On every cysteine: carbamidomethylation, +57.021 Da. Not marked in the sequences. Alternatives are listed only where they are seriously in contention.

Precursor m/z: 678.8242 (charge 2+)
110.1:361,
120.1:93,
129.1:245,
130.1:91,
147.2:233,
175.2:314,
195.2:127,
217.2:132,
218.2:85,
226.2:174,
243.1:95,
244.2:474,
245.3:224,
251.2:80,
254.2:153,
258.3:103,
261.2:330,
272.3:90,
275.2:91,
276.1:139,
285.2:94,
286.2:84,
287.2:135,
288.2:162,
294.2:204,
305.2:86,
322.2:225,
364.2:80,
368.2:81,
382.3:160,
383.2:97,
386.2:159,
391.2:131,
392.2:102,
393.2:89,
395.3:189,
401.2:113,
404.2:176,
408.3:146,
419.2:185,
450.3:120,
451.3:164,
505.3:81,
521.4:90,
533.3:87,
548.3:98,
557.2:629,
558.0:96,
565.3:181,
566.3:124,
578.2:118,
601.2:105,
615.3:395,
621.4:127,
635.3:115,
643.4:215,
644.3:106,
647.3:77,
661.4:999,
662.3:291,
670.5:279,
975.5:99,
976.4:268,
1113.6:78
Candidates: {"MLHGMAEQGSAPK": "secure"}
Error: +0.9 ppm; Cleavages seen: 4 of 12; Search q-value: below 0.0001; Precursor neutral mass: 1355.634 Da; Order not shown by the fragments: M1-H3, G4-E7, Q8-A11
Ions assigned: y11^2+ or b11^2+ at 557.2, y2 at 244.2, imm. H at 110.1, y1-H2O at 129.1, y1 at 147.2, y6^2+ at 294.2, y2-H2O at 226.2, b3 at 382.3, a2 at 217.2, y10 at 975.5, b3-H2O at 364.2, b11 at 1113.6

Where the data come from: The sample under study is from Salmonella phage SPN3US. Recorded for this sample: material: cells; medium: M9CA medium with glucose. The protease here was trypsin. Note that the instrument was Orbitrap Fusion Lumos. Expect fragment mass errors of up to 0.5 m/z.